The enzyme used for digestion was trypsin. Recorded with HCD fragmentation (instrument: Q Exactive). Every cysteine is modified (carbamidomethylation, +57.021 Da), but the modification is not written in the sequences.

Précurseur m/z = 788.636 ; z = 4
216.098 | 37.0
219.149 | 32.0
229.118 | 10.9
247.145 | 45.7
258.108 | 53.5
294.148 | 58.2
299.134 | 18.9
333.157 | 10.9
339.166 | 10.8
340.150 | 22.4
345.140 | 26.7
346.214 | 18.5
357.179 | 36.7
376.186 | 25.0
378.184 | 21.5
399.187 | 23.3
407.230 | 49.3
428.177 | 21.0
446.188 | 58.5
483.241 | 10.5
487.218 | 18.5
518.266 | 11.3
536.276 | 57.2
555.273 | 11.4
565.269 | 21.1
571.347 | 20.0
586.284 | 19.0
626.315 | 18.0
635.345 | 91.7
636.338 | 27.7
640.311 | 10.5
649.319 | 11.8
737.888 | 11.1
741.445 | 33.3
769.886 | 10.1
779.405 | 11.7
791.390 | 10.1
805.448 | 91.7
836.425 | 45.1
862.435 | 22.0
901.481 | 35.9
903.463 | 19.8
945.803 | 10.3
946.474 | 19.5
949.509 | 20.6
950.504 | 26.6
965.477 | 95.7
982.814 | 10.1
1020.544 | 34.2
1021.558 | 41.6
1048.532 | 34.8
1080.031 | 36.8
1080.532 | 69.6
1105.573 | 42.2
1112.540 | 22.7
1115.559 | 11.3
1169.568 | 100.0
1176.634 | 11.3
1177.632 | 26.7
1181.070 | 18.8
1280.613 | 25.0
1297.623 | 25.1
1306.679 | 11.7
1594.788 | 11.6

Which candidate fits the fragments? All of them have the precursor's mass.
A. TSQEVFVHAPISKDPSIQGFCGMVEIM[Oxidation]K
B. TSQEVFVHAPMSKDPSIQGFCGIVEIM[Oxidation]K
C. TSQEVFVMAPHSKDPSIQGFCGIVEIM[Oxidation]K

C - TSQEVFVMAPHSKDPSIQGFCGIVEIM[Oxidation]K. Matched b and y fragment ions: 10 for A, 16 for B and 18 for C.

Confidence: very strong, 99%
What each peak is: 216.098 is internal-SQ; 219.149 is internal-VF-CO; 229.118 is internal-EV; 247.145 is internal-VF; 258.108 is internal-QE; 294.148 is y2; 299.134 is b3-H2O; 333.157 is internal-QGF; 339.166 is internal-QEV-H2O; 345.140 is internal-SQE; 346.214 is internal-VFV; 357.179 is internal-QEV; 376.186 is internal-EVF; 378.184 is internal-FVM; 407.230 is y3; 428.177 is b4-H2O; 446.188 is b4; 483.241 is y8 2+; 518.266 is y4-H2O; 536.276 is y4; 565.269 is internal-PHSKD; 571.347 is y5-CH4SO; 635.345 is y5; 640.311 is y11-H2O 2+; 649.319 is y11 2+; 741.445 is y7-CH4SO; 791.390 is b7; 805.448 is y7; 901.481 is y8-CH4SO; 945.803 is y25 3+; 965.477 is y8; 1080.031 is y19 2+; 1080.532 is y19 2+ 13C; 1105.573 is y10-CH4SO; 1112.540 is y9; 1115.559 is y20 2+; 1169.568 is y10; 1181.070 is y21 2+; 1280.613 is y11-NH3; 1297.623 is y11; 1594.788 is y14